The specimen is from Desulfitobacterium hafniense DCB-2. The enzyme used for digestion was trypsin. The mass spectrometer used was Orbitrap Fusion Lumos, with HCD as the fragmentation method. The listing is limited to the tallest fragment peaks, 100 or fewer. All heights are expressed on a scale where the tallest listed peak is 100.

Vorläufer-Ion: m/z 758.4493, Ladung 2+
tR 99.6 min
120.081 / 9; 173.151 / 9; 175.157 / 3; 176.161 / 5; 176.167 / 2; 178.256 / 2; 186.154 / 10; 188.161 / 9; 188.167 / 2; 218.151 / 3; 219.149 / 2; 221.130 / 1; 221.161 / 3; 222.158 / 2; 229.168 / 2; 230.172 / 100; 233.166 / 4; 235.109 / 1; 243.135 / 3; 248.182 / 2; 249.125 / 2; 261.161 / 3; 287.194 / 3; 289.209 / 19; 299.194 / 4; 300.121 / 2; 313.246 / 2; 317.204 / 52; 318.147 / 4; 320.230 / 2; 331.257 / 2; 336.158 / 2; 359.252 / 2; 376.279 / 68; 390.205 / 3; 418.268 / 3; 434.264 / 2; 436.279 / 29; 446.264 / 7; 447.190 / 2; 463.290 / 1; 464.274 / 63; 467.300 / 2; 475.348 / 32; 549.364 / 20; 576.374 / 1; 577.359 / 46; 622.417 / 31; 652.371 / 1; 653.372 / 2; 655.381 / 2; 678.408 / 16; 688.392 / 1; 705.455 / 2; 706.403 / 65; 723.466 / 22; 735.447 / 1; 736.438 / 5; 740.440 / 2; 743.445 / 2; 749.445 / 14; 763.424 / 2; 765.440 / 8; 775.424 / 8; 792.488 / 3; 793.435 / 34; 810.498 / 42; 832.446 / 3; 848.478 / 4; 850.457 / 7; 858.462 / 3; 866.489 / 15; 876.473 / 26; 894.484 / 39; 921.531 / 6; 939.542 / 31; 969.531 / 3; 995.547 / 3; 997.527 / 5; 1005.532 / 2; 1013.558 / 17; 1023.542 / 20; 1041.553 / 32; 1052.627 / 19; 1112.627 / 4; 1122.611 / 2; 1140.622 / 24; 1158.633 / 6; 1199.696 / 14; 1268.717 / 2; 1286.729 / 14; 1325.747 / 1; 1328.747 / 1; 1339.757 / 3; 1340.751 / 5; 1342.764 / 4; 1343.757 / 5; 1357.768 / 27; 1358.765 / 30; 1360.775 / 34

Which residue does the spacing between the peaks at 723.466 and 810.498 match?
The residue mass of serine (S) is 87.032, which matches the gap of 87.032.

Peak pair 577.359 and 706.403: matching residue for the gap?
The distance between the peaks is 129.044, which fits the residue mass of glutamate (E), 129.043.

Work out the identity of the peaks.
{"cleaved tag": 230.172, "y1": 376.279, "b4": 706.403, "b2": 464.274, "b1": 317.204, "b3": 577.359, "y5": 810.498, "b6": 894.484, "b5": 793.435, "y2": 475.348, "b7": 1041.553, "y3": 622.417, "y6": 939.542, "a2": 436.279, "b6-H2O": 876.473, "b8": 1140.622, "y4": 723.466, "b7-H2O": 1023.542, "a3": 549.364, "a1": 289.209, "y7": 1052.627, "a7": 1013.558, "a4": 678.408, "a6": 866.489, "parent-H2O 2+": 749.445, "y8": 1199.696, "imm. F": 120.081, "b5-H2O": 775.424, "a5": 765.440, "b2-H2O": 446.264, "y6-H2O": 921.531, "FL-CO internal": 233.166, "a8": 1112.627, "STF-H2O internal": 318.147, "FL internal": 261.161, "LE internal": 243.135, "FLE internal": 390.205, "y5-H2O": 792.488, "b8-H2O": 1122.611, "STF internal": 336.158, "TF internal": 249.125, "y1-NH3": 359.252, "y4-H2O": 705.455, "TF-CO internal": 221.130, "b4-H2O": 688.392}

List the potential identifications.
[+229.1629]-SFLESTFVK[+229.1629] (very high)